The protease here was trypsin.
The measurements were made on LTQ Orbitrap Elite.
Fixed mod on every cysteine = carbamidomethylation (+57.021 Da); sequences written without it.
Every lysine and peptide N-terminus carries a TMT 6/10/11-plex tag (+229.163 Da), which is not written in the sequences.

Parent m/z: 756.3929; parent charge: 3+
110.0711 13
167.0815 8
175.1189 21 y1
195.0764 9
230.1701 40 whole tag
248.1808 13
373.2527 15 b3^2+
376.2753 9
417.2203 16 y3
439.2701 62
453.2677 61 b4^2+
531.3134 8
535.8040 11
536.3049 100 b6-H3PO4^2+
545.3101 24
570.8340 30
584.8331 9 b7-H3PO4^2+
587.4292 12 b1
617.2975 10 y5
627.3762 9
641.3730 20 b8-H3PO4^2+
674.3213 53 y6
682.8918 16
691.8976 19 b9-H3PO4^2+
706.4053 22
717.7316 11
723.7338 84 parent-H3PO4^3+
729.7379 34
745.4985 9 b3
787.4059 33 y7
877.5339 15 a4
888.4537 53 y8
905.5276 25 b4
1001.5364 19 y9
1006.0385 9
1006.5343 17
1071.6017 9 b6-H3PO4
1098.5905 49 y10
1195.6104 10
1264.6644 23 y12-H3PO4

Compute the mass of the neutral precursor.
2266.157 Da, calculated as (m/z − 1.00728) × 3.

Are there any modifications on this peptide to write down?
Yes. To be listed: phosphorylation on S6.

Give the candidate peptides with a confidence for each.
1) KASCPS[Phospho]PLTIGAENQR: confident

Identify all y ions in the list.
y1, y3, y5, y6, y7, y8, y9 and y10.

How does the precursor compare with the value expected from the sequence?
m/z (calc) = 756.3922; error = +1.0 ppm.